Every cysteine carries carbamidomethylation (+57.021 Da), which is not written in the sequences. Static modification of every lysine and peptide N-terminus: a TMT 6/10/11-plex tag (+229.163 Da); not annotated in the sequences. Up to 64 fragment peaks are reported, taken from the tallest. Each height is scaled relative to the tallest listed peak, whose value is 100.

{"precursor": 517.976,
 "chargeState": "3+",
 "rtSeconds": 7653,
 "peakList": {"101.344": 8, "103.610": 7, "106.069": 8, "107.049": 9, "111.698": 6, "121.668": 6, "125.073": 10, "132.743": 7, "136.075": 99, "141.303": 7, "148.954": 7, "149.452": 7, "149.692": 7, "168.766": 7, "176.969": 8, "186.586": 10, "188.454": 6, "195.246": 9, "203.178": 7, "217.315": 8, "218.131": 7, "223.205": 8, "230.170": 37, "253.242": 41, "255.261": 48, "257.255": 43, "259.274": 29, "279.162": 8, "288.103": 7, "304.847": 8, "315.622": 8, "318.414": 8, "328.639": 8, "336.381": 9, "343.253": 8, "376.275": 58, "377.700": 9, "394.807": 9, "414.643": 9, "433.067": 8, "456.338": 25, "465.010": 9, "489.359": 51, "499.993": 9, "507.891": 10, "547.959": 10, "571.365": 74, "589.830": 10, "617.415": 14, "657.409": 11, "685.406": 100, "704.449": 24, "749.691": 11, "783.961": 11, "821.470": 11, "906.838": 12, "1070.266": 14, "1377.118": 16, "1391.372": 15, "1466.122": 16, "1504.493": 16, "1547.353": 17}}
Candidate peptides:
- IIDNYSQLK (confidence 99%)
Modified residues: only the fixed ones
Formula: C65[13C]8H120N14[15N]2O20
Intensity explained: 46%
Cleavages seen: 8 of 8
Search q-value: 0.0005
Protein: Uncharacterized protein (MGAL_10B005637, A0A8B6FYG0)
Protein positions: 606-614
Organism: Mytilus galloprovincialis
Observed mass: 1550.906 Da
Order not shown by the fragments: none
Marked peaks: y1 +K at 376.28 | y2 +L at 489.36 | y3 +Q at 617.42 | y4 +S at 704.45 | b1 +I at 343.25 | b2 +I at 456.34 | b3 +D at 571.37 | b4 +N at 685.41 | a4 at 657.41 | Imm-Y at 136.08 | tag ion at 230.17

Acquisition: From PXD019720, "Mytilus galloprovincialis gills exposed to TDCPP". Organism of origin: Mytilus galloprovincialis. Sample details: run type: fraction series; material: gills; mixed conditions: control, solvent control (acetone) and TDCPP 10 µg/L at 7 and 28 days; extract: high pH reversed-phase peptide fraction; fraction: fraction 5. Proteolysis: trypsin. What were the spectra measured on? LTQ Orbitrap Elite.